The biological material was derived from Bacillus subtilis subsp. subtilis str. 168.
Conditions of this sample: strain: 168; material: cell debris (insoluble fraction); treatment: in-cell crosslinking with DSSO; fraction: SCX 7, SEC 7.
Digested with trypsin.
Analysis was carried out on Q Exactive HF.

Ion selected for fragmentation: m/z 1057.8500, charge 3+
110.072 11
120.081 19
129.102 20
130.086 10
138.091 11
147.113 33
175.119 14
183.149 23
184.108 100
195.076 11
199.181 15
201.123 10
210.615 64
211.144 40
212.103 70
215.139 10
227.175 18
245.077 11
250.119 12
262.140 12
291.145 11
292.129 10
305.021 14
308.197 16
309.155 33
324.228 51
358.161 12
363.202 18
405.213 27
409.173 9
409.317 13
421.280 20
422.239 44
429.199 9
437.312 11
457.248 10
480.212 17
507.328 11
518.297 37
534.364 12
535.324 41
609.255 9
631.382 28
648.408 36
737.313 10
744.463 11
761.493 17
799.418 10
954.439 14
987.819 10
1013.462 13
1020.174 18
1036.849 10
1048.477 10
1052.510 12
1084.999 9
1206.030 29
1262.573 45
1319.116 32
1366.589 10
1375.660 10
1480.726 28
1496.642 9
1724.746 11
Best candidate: NPPLLILDEATSALDLESEHYIQEAM[Oxidation]DK
How sure: almost certain, 99%
Modified residues: oxidation on M26
Chemical formula: C138H219N33O50S
Calculated monoisotopic mass: 3170.5329 Da
Mass error: -1.5 ppm
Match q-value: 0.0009
Measured neutral mass: 3170.528 Da
Order taken from the database: N1-P2, D8-A10, T11-S12, A13-E17, S18-H20, Y21-I22
Interpreted peaks: {"147.113": "y(1)", "262.140": "y(2)", "409.173": "y(3)", "480.212": "y(4)", "609.255": "y(5)", "737.313": "y(6)", "1013.462": "y(8)", "1366.589": "y(11)", "954.439": "y(16)^2", "1048.477": "y(18)^2", "1206.030": "y(21)^2", "1262.573": "y(22)^2", "1319.116": "y(23)^2", "1375.660": "y(24)^2", "1480.726": "y(26)^2", "212.103": "b(2)", "309.155": "b(3)", "422.239": "b(4)", "535.324": "b(5)", "648.408": "b(6)", "761.493": "b(7)", "129.102": "y(1)-H2O", "130.086": "y(1)-NH3", "195.076": "b(2)-NH3", "291.145": "b(3)-H2O", "292.129": "b(3)-NH3", "405.213": "b(4)-NH3", "518.297": "b(5)-NH3", "631.382": "b(6)-NH3", "744.463": "b(7)-NH3", "184.108": "a(2)", "507.328": "a(5)", "183.149": "int. PL-CO", "199.181": "int. LL-CO", "211.144": "int. PL", "227.175": "int. LL", "245.077": "int. DE", "308.197": "int. PPL", "324.228": "int. PLL", "358.161": "int. LDE", "421.280": "int. PPLL", "429.199": "int. LDEA", "437.312": "int. PLLI", "534.364": "int. PPLLI", "110.072": "H immonium"}